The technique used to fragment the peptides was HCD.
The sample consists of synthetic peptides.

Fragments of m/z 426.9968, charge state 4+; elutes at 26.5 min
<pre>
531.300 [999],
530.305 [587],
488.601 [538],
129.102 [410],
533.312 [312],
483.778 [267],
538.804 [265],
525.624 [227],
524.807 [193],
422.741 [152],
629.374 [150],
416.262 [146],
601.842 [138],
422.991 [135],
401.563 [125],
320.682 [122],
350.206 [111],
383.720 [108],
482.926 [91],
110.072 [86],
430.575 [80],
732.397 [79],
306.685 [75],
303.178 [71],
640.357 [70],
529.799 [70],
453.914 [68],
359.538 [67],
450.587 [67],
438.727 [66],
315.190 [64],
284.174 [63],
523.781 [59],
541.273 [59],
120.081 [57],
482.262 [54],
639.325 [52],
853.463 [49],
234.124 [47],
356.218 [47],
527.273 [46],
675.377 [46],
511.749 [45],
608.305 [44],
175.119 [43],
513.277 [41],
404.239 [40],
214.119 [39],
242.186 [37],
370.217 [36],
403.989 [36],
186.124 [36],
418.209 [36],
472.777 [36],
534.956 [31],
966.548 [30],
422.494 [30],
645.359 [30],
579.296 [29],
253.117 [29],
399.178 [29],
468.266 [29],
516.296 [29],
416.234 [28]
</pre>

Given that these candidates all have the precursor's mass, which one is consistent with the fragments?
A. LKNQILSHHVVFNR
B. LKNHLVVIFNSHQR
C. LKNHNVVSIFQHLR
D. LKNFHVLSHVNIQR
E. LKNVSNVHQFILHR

D fits best. The number of matched b and y ions is 7 for A, 10 for B, 7 for C, 27 for D and 7 for E.

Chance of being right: 0.99
Peak identities:
- imm(H), 110.072
- imm(F), 120.081
- y1, 175.119
- VN-CO internal, 186.124
- VN internal, 214.119
- b2, 242.186
- y2, 303.178
- y5++, 315.190
- b5++, 320.682
- b9+++, 359.538
- b6++, 370.217
- y6++, 383.720
- NFH internal, 399.178
- y10+++, 401.563
- y3, 416.262
- parent-H2O++++, 422.494
- parent-NH3++++, 422.741
- parent-NH3++++ 13C, 422.991
- b11+++, 430.575
- y11+++, 450.587
- b12+++, 468.266
- y8++, 483.778
- y12+++, 488.601
- y4-NH3, 513.277
- KNFH internal, 527.273
- b9-H2O++, 529.799
- y4, 530.305
- y13+++, 531.300
- y9++, 533.312
- b9++, 538.804
- y10++, 601.842
- y5, 629.374
- b5, 640.357
- b11++, 645.359
- y11++, 675.377
- y12++, 732.397
- y7, 853.463
- y8, 966.548